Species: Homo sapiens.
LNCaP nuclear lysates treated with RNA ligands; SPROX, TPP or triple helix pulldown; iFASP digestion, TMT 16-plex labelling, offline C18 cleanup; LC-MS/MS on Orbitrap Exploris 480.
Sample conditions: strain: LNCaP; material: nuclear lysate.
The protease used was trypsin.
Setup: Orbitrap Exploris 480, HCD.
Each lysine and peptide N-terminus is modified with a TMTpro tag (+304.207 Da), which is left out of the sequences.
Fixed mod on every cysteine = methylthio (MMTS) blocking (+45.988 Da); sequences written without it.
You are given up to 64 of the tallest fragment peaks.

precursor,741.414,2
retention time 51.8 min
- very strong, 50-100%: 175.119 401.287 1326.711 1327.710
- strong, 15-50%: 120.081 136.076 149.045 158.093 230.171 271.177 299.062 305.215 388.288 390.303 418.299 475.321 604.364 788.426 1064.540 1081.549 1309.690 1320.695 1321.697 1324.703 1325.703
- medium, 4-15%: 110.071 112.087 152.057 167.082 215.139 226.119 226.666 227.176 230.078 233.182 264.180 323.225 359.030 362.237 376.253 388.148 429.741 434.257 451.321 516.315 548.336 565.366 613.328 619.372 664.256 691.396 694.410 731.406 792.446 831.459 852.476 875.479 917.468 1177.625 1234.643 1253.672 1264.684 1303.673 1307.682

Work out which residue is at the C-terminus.
Arginine, symbol R.

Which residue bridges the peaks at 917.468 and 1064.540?
With a residue mass of 147.068, phenylalanine (F) matches the gap of 147.072.

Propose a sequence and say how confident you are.
IFEGTNDILR
Certainty: very high

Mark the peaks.
175.119: y1 +R, 401.287: y3 +IL, 516.315: y4 +D, 731.406: y6 +TN, 788.426: y7 +G, 917.468: y8 +E, 1064.540: y9 +F, 418.299: b1 +I, 565.366: b2 +F, 694.410: b3 +E, 852.476: b5 +GT, 1081.549: b7 +ND, 158.093: y1-NH3, 271.177: y2-NH3, 613.328: y5-NH3, 390.303: a1, 388.148: internal-GTND, 112.087: imm. R-NH3, 120.081: imm. F, 305.215: tag ion

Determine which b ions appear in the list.
b1, b2, b3, b5 and b7.

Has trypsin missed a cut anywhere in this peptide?
None were missed.

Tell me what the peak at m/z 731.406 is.
Assignment for m/z 731.406: y6, i.e. the last 6 residues (TNDILR), charge 1+.